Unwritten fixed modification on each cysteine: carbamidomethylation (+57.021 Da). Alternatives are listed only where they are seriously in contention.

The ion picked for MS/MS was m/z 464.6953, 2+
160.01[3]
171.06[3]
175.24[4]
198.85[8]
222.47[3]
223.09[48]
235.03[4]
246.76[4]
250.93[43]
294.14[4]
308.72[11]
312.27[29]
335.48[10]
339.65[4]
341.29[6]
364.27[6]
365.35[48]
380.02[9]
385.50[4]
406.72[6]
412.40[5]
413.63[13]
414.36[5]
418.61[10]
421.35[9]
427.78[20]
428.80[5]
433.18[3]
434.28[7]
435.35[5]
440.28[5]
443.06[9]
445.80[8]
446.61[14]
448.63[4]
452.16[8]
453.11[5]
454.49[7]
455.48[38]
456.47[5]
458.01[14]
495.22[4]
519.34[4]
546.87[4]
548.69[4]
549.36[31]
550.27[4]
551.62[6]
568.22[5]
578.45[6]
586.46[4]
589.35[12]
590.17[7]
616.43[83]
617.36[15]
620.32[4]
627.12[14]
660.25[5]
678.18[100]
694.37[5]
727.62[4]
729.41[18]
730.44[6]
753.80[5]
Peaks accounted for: 434.28 (y3), 549.36 (y4), 678.18 (y5), 421.35 (y6++), 250.93 (b2), 380.02 (b3), 495.22 (b4), 660.25 (y5-H2O), 223.09 (a2), 455.48 (p-H2O++), 550.27 (y4 isotope)
Proposed peptide: SYEDVCR
Confidence in the match: 0.99
Mods: only the fixed ones
Molecular formula: C37H57N11O15S
Mass error: +0.4 ppm
Explained intensity: 37%
Bonds covered: 4 of 6
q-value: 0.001
Organism: Akkermansia muciniphila
Observed mass: 927.376 Da

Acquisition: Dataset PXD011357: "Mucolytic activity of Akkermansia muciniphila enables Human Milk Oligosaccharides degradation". Organism(s): Akkermansia muciniphila ATCC BAA-835. The study asks whether Akkermansia muciniphila can grow on human milk and degrade human milk oligosaccharides using its mucin-degrading enzymes. Label-free proteomics compared cells grown in basal medium with purified mucin (15 h) against cells grown with 10% human milk (48 h), with 4 biological replicates each and each gel lane cut into three slices. Conditions of this sample: strain: Muc T (ATCC BAA-835); material: cells; genotype: wild type; medium: basal medium with 0.5% purified mucin; time: 15 h. enzyme=trypsin. Mass spectrometer: LTQ Orbitrap. Fragmentation method: CID. Fragment masses are of low resolution, good to about 0.5 m/z.